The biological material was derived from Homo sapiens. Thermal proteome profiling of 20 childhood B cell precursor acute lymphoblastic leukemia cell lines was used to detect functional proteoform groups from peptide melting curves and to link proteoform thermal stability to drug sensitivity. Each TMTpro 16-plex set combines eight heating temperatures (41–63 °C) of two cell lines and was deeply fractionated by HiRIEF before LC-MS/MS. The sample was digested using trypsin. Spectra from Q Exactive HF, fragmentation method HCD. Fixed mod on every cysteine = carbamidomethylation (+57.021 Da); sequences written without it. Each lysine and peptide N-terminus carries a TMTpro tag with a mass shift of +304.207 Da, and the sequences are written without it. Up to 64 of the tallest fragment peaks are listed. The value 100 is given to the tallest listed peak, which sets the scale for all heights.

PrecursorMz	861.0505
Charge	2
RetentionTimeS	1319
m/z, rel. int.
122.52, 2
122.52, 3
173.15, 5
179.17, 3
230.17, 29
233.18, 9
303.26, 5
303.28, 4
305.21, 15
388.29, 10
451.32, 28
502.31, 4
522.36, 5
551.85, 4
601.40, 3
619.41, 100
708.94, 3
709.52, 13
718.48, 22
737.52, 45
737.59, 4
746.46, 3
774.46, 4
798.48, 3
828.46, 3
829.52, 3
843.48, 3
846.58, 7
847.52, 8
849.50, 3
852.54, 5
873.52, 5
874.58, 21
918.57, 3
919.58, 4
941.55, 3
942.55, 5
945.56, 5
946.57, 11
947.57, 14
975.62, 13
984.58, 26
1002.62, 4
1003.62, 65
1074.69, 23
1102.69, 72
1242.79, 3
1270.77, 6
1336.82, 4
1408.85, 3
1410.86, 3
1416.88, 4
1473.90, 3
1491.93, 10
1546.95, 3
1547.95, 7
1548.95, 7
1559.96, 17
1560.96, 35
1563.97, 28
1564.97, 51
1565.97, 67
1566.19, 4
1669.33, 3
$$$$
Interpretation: KHEVPAK
Posterior probability: 99%
Chemical formula: C60[13C]21H136N14[15N]6O19
Intensity explained: 55%
Bonds covered: 6 of 6
Protein: Prosaposin (PSAP, P07602)
Protein positions: 304-310
Taxon: Homo sapiens
Precursor neutral mass: 1720.086 Da
Stretches of unproven order: none
What each peak is:
y3 619.41
b4 1102.69
b3 1003.62
b1 737.52
y1 451.32
y6 984.58
a4 1074.69
y4 718.48
b2 874.58
cleaved tag 305.21
a1 709.52
a3 975.62
y5 847.52
a2 846.58
b6 1270.77
y2 522.36
precursor-NH3²⁺ 852.54
b4²⁺ 551.85
a6 1242.79
y5-H2O 829.52
y3-H2O 601.40